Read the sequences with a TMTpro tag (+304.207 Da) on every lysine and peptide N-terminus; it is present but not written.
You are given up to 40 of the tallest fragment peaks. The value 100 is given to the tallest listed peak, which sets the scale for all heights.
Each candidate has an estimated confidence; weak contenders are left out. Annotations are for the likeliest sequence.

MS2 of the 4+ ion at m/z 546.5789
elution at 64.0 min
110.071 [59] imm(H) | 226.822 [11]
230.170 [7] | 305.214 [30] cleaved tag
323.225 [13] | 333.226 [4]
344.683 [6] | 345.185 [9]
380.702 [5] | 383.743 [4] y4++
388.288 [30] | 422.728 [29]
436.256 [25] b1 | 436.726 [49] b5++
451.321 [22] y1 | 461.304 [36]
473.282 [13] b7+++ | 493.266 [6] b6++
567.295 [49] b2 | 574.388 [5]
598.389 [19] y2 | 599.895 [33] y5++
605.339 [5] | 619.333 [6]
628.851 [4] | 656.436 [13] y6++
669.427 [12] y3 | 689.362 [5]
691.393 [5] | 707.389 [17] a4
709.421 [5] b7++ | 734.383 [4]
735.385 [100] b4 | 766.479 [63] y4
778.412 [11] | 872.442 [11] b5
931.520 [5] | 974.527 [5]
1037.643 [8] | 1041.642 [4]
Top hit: MMPAHIKPAFK (high, 99%)
Modifications: only the fixed ones | Monoisotopic mass: 2182.2940 Da | Explained intensity: 71% | Backbone bonds with an ion: 9 of 10 | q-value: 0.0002 | Residues the ladder does not order: P3-A4

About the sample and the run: The digestion used trypsin. The measurements were made on Orbitrap Fusion Lumos.